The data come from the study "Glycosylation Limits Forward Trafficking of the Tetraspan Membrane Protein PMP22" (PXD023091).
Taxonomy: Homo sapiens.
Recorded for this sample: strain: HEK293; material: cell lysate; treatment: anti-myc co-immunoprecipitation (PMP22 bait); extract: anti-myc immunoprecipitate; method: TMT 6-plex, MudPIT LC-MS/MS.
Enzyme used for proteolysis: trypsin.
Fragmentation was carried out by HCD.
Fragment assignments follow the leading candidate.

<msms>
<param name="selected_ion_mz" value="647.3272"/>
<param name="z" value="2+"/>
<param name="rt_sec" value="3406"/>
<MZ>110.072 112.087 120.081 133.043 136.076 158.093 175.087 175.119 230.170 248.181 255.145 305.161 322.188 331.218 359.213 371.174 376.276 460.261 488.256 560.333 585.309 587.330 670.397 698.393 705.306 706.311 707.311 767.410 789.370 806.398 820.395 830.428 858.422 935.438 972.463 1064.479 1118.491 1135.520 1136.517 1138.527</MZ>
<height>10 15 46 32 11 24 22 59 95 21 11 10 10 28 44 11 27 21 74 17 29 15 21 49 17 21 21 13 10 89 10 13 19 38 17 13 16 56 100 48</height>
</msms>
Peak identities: 112.087 is Imm-R-NH3 | 120.081 is Imm-F | 133.043 is Imm-C(cam) | 158.093 is y1-NH3 | 175.119 is y1 | 230.170 is tag ion | 305.161 is y2-NH3 | 322.188 is y2 | 331.218 is a1 | 359.213 is b1 | 371.174 is internal PLC[Carbamidomethyl] | 460.261 is a2 | 488.256 is b2 | 585.309 is b3 | 670.397 is a4 | 698.393 is b4 | 789.370 is y6-NH3 | 806.398 is y6 | 830.428 is a5 | 858.422 is b5 | 935.438 is y7 | 972.463 is b6
Best candidate: [TMT6plex]-EEPLC[Carbamidomethyl]NFR (99%)
Mods: a TMT 6/10/11-plex tag on the N-terminus and carbamidomethylation on C5; Error: +1.0 ppm; Matched intensity: 63%; Cleavages seen: 7 of 7; Protein: Gem-associated protein 5 (GEMIN5, Q8TEQ6); Protein positions: 672-679; Species: Homo sapiens; Measured neutral mass: 1292.640 Da; Order taken from the database: none